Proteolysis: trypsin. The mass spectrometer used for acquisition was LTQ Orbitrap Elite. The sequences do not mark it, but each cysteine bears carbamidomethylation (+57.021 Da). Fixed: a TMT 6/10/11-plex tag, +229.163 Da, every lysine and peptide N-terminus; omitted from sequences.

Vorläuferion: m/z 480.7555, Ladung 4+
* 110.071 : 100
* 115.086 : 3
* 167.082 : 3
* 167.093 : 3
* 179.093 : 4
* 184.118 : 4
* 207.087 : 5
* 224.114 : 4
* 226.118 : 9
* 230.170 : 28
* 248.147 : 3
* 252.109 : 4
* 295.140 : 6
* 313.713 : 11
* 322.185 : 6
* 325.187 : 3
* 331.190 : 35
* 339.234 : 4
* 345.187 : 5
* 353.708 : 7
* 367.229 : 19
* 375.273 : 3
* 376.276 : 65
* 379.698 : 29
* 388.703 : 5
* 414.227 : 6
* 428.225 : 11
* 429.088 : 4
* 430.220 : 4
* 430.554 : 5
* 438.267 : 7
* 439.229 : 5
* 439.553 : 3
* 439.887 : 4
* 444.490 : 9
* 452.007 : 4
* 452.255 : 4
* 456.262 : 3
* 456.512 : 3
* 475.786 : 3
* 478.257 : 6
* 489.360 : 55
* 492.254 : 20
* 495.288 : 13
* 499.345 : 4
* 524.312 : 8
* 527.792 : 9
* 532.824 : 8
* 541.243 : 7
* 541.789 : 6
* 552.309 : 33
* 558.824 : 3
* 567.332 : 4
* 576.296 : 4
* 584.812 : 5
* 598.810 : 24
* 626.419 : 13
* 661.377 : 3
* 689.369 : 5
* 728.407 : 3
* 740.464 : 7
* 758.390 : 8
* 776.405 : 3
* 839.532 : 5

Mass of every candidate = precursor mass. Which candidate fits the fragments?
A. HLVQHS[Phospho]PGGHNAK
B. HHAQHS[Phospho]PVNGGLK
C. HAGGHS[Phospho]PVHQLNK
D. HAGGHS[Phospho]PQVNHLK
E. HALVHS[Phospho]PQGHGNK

It's D: HAGGHS[Phospho]PQVNHLK.

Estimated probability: 99%
Peak identities: 376.276 y1 | 489.360 y2 | 626.419 y3 | 313.713 y3(2+) | 740.464 y4 | 839.532 y5 | 532.824 y7(2+) | 367.229 b1 | 184.118 b1(2+) | 438.267 b2 | 495.288 b3 | 248.147 b3(2+) | 552.309 b4 | 689.369 b5 | 345.187 b5(2+) | 541.243 b8(2+) | 475.786 y6-NH3(2+) | 524.312 y7-NH3(2+) | 567.332 y8-H3PO4(2+) | 728.407 y12-H3PO4(2+) | 758.390 b6-H3PO4 | 379.698 b6-H3PO4(2+) | 428.225 b7-H3PO4(2+) | 492.254 b8-H3PO4(2+) | 541.789 b9-H3PO4(2+) | 598.810 b10-H3PO4(2+) | 339.234 a1 | 661.377 a5 | 456.262 precursor-H3PO4(4+) | 224.114 internal NH-CO | 226.118 internal PQ | 252.109 internal NH | 325.187 internal PQV | 439.229 internal PQVN | 110.071 immonium H | 230.170 tag ion | 456.512 precursor-H3PO4(4+) isotope